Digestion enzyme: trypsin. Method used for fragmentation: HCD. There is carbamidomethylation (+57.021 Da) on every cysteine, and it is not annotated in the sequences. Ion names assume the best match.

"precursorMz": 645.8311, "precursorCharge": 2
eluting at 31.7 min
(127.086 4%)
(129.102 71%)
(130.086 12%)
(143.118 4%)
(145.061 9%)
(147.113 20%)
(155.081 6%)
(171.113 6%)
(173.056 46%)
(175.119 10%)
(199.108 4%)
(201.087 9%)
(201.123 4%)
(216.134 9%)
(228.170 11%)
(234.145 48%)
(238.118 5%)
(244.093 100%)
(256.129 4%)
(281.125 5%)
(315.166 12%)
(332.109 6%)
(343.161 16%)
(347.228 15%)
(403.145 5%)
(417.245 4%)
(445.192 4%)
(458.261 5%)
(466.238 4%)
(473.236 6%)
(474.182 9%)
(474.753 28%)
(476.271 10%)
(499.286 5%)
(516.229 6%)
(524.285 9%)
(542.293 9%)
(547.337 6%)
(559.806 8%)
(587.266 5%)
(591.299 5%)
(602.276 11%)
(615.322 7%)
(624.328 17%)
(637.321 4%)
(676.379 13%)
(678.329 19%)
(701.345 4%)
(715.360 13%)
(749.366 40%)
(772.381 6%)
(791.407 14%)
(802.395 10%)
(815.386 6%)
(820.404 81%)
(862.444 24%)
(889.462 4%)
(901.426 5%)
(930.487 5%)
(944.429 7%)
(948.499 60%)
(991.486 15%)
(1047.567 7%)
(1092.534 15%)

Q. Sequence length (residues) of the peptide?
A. 12 residues long.

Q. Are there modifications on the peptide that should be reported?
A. Yes, it bears carbamylation on the N-terminus.

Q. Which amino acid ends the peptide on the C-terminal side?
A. Lysine, written K.

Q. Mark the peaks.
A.
* 147.113 = y1 +K
* 234.145 = y2 +S
* 347.228 = y3 +L
* 476.271 = y4 +E
* 591.299 = y5 +D
* 678.329 = y6 +S
* 749.366 = y7 +A
* 820.404 = y8 +A
* 948.499 = y9 +K
* 474.753 = y9²⁺
* 1047.567 = y10 +V
* 524.285 = y10²⁺
* 559.806 = y11²⁺ +A
* 173.056 = b1 +(carb)-E
* 244.093 = b2 +A
* 343.161 = b3 +V
* 542.293 = b5 +KA
* 815.386 = b8 +ASD
* 944.429 = b9 +E
* 129.102 = y1-H2O
* 130.086 = y1-NH3
* 216.134 = y2-H2O
* 458.261 = y4-H2O
* 802.395 = y8-H2O
* 930.487 = y9-H2O
* 466.238 = y9-NH3²⁺
* 145.061 = a1
* 315.166 = a3
* 637.321 = p-NH3²⁺
* 143.118 = int(AV-CO)
* 171.113 = int(AV)
* 201.123 = int(LS)
* 228.170 = int(VK)
* 332.109 = int(SDE)
* 403.145 = int(ASDE)
* 445.192 = int(SDEL)

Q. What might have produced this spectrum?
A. {"(carb)-EAVKAASDELSK": "99%"}

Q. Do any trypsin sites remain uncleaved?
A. 1, located after K4.

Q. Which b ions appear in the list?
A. b1, b2, b3, b5, b8 and b9.

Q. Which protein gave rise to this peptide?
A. Vinculin (VCL, P18206), residues 781 to 792.

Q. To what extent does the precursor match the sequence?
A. Referenced to the computed m/z of 645.8304, the error is +1.0 ppm.